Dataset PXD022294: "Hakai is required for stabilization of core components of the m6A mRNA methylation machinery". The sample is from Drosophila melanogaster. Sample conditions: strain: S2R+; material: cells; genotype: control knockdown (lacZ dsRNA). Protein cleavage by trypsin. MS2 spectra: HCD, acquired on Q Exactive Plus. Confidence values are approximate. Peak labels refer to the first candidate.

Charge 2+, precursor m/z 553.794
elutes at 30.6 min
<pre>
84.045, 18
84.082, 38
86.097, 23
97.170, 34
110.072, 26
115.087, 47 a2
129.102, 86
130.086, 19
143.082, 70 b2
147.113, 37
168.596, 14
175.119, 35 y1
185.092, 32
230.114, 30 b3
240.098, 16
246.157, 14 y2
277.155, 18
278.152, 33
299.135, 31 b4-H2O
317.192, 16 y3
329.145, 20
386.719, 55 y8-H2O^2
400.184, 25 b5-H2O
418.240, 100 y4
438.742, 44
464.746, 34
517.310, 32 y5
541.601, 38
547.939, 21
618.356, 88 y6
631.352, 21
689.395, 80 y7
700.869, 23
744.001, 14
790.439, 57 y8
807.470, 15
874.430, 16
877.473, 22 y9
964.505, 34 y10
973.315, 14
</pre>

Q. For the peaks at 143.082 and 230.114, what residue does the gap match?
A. A gap of 87.032 fits serine (S), residue mass 87.032.

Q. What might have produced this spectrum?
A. AASSTATVTAAR, probability 0.99

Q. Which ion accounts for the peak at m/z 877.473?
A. Peak at m/z 877.473, assigned y9: the last 9 residues (STATVTAAR), charge 1+.

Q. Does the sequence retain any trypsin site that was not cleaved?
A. No missed sites.

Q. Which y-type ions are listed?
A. y1, y2, y3, y4, y5, y6, y7, y8, y9 and y10.

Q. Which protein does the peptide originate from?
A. Over compensating males, isoform A (ocm, Q9W198), residues 1934 to 1945.